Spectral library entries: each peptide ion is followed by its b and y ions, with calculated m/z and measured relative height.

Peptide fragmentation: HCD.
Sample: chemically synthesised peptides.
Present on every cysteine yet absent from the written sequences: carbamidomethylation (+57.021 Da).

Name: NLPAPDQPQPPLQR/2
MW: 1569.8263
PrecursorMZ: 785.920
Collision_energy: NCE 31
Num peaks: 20
175.119 11 y(1)
228.134 20 b(2)
303.178 4 y(2)
325.187 16 b(3)
396.224 5 b(4)
418.243 5 y(7)²⁺
482.272 4 y(8)²⁺
513.314 8 y(4)
588.312 73 y(10)²⁺
610.367 70 y(5)
623.831 15 y(11)²⁺
672.357 57 y(12)²⁺
728.899 5 y(13)²⁺
738.426 6 y(6)
835.478 100 y(7)
963.537 32 y(8)
1078.564 10 y(9)
1175.617 67 y(10)
1246.654 13 y(11)
1343.707 40 y(12)

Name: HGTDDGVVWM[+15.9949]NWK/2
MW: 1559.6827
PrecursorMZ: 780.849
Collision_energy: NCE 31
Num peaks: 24
147.113 18 y(1)
195.088 77 b(2)
296.135 13 b(3)
333.192 24 y(2)
411.162 20 b(4)
447.235 33 y(3)
484.217 5 b(9)²⁺
526.189 26 b(5)
557.735 3 b(10)²⁺
583.211 10 b(6)
594.270 17 y(4)
682.279 43 b(7)
780.350 79 y(5)
781.348 100 b(8)
879.418 17 y(6)
967.427 19 b(9)
1035.508 14 y(8)
1114.462 7 b(10)
1150.535 7 y(9)
1228.505 14 b(11)
1265.562 6 y(10)
1366.610 10 y(11)
1414.584 3 b(12)
1423.631 21 y(12)

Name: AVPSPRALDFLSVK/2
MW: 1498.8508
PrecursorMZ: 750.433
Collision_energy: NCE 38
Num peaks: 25
147.113 80 y(1)
171.113 17 b(2)
246.181 36 y(2)
268.166 1 b(3)
333.213 40 y(3)
446.297 6 y(4)
527.788 2 b(10)²⁺
573.338 3 y(10)²⁺
593.366 15 y(5)
608.352 6 b(6)
665.380 32 y(12)²⁺
679.389 3 b(7)
708.393 3 y(6)
714.914 2 y(13)²⁺
792.473 3 b(8)
821.477 2 y(7)
892.514 3 y(8)
907.500 100 b(9)
1054.568 40 b(10)
1145.668 7 y(10)
1167.652 14 b(11)
1232.700 4 y(11)
1254.684 24 b(12)
1329.753 36 y(12)
1353.753 6 b(13)

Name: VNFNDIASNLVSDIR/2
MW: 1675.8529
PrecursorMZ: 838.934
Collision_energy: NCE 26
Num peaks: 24
175.119 8 y(1)
214.119 27 b(2)
288.203 23 y(2)
361.187 12 b(3)
403.230 6 y(3)
475.230 4 b(4)
490.262 34 y(4)
589.330 19 y(5)
590.257 14 b(5)
702.414 11 y(6)
703.341 10 b(6)
732.378 12 y(13)²⁺
774.378 7 b(7)
789.400 3 y(14)²⁺
816.457 15 y(7)
861.410 1 b(8)
903.489 54 y(8)
974.527 100 y(9)
1087.611 24 y(10)
1187.605 5 b(11)
1202.638 19 y(11)
1316.680 21 y(12)
1389.664 1 b(13)
1463.749 8 y(13)

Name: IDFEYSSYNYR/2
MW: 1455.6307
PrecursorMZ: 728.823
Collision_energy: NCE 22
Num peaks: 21
175.119 5 y(1)
229.118 32 b(2)
338.182 7 y(2)
376.187 24 b(3)
452.225 13 y(3)
476.712 3 y(7)²⁺
505.229 36 b(4)
614.767 45 y(9)²⁺
668.293 21 b(5)
672.281 3 y(10)²⁺
702.321 39 y(5)
755.325 5 b(6)
789.353 100 y(6)
842.357 2 b(7)
952.416 97 y(7)
1005.420 2 b(8)
1081.458 35 y(8)
1119.463 2 b(9)
1228.527 27 y(9)
1282.526 1 b(10)
1343.554 15 y(10)

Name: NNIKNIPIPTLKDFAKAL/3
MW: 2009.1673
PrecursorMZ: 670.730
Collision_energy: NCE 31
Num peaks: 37
132.102 11 y(1)
203.139 30 y(2)
229.093 56 b(2)
331.234 12 y(3)
342.177 29 b(3)
349.203 7 b(6)²⁺
396.734 4 y(7)²⁺
397.730 54 b(7)²⁺
402.271 2 y(4)
454.272 5 b(8)²⁺
470.272 3 b(4)
502.798 2 b(9)²⁺
503.800 3 y(9)²⁺
549.340 8 y(5)
552.327 83 y(10)²⁺
553.322 18 b(10)²⁺
584.315 21 b(5)
657.395 16 y(12)²⁺
664.366 17 y(6)
697.399 100 b(6)
713.937 3 y(13)²⁺
731.425 5 b(13)²⁺
770.958 5 y(14)²⁺
792.461 15 y(7)
794.452 11 b(7)
804.959 2 b(14)²⁺
835.006 17 y(15)²⁺
840.478 5 b(15)²⁺
904.525 10 b(16)²⁺
905.545 17 y(8)
907.536 46 b(8)
1006.593 9 y(9)
1103.646 61 y(10)
1105.636 13 b(10)
1216.730 3 y(11)
1218.720 2 b(11)
1313.783 7 y(12)

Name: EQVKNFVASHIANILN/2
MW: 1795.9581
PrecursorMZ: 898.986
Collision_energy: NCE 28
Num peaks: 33
133.061 4 y(1)
246.145 12 y(2)
258.108 18 b(2)
357.177 10 b(3)
359.229 2 y(3)
473.272 3 y(4)
544.309 6 y(5)
570.793 15 b(10)²⁺
599.315 6 b(5)
627.336 12 b(11)²⁺
657.393 4 y(6)
662.854 15 b(12)²⁺
719.875 71 b(13)²⁺
720.902 6 y(13)²⁺
746.383 7 b(6)
770.436 6 y(14)²⁺
776.418 100 b(14)²⁺
794.452 7 y(7)
832.960 58 b(15)²⁺
845.452 12 b(7)
881.484 31 y(8)
916.489 2 b(8)
952.521 15 y(9)
1003.521 5 b(9)
1051.589 8 y(10)
1140.580 9 b(10)
1198.658 4 y(11)
1253.664 13 b(11)
1312.701 9 y(12)
1324.701 9 b(12)
1438.744 3 b(13)
1440.796 6 y(13)
1539.864 2 y(14)

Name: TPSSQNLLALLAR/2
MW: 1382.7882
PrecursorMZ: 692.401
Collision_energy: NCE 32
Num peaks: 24
175.119 19 y(1)
199.108 49 b(2)
246.156 21 y(2)
286.140 15 b(3)
359.240 30 y(3)
373.172 9 b(4)
472.324 31 y(4)
501.230 10 b(5)
543.361 69 y(5)
593.351 1 y(11)²⁺
615.273 7 b(6)
641.878 93 y(12)²⁺
656.445 100 y(6)
728.357 7 b(7)
769.529 46 y(7)
841.441 3 b(8)
883.572 83 y(8)
912.479 3 b(9)
1011.631 45 y(9)
1025.563 2 b(10)
1098.663 65 y(10)
1138.647 1 b(11)
1185.695 87 y(11)
1282.748 4 y(12)

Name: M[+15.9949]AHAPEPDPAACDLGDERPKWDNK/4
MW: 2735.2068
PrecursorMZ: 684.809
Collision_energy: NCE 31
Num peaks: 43
131.081 8 y(2)²⁺
147.113 13 y(1)
214.092 10 b(4)²⁺
219.080 2 b(2)
261.156 57 y(2)
262.618 3 b(5)²⁺
315.175 1 y(7)³⁺
327.139 5 b(6)²⁺
356.139 34 b(3)
375.666 8 b(7)²⁺
376.183 13 y(3)
427.176 81 b(4)
433.179 13 b(8)²⁺
481.705 21 b(9)²⁺
517.224 12 b(10)²⁺
524.229 3 b(5)
536.780 35 y(8)²⁺
544.919 5 y(13)³⁺
552.743 3 b(11)²⁺
562.262 12 y(4)
594.294 5 y(9)²⁺
622.805 10 y(10)²⁺
624.628 60 y(16)³⁺
653.271 100 b(6)
679.347 29 y(11)²⁺
695.322 3 y(18)³⁺
736.860 26 y(12)²⁺
787.410 13 y(6)
794.366 2 y(21)³⁺
816.875 41 y(13)²⁺
852.394 70 y(14)²⁺
865.351 85 b(8)
887.912 33 y(15)²⁺
936.439 57 y(16)²⁺
943.511 5 y(7)
993.952 6 y(17)²⁺
1033.441 5 b(10)
1042.479 3 y(18)²⁺
1072.553 19 y(8)
1104.478 2 b(11)
1244.602 9 y(10)
1357.686 3 y(11)
1472.713 2 y(12)

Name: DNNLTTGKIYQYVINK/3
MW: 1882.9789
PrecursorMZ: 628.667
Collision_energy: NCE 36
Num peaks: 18
147.113 28 y(1)
230.077 100 b(2)
261.156 92 y(2)
344.120 40 b(3)
374.240 51 y(3)
457.204 9 b(4)
473.308 24 y(4)
613.351 9 y(10)²⁺
636.372 39 y(5)
663.874 12 y(11)²⁺
714.398 18 y(12)²⁺
764.430 15 y(6)
770.940 3 y(13)²⁺
927.493 43 y(7)
957.500 3 b(9)
1040.578 30 y(8)
1168.672 3 y(9)
1225.694 7 y(10)

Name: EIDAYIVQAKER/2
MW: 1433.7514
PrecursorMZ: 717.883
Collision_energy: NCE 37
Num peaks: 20
175.119 25 y(1)
243.134 15 b(2)
304.162 9 y(2)
358.161 22 b(3)
365.714 3 y(6)²⁺
422.256 2 y(7)²⁺
429.198 14 b(4)
432.257 8 y(3)
503.294 23 y(4)
503.788 3 y(8)²⁺
539.306 2 y(9)²⁺
592.261 6 b(5)
596.820 1 y(10)²⁺
631.352 46 y(5)
705.345 1 b(6)
730.421 100 y(6)
843.505 86 y(7)
1006.568 51 y(8)
1077.605 26 y(9)
1192.632 52 y(10)

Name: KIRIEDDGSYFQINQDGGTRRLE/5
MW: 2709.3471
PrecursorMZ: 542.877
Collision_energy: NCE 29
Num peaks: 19
148.060 2 y(1)
382.527 2 y(10)³⁺
394.722 23 y(7)²⁺
420.221 1 y(11)³⁺
452.236 6 y(8)²⁺
464.248 2 b(8)²⁺
507.764 26 b(9)²⁺
516.265 16 y(9)²⁺
566.285 8 y(14)³⁺
573.286 100 y(10)²⁺
589.296 54 b(10)²⁺
629.829 74 y(11)²⁺
662.830 19 b(11)²⁺
693.858 28 y(12)²⁺
726.859 14 b(12)²⁺
767.392 3 y(13)²⁺
870.468 1 b(7)
1014.521 4 b(9)
1177.585 2 b(10)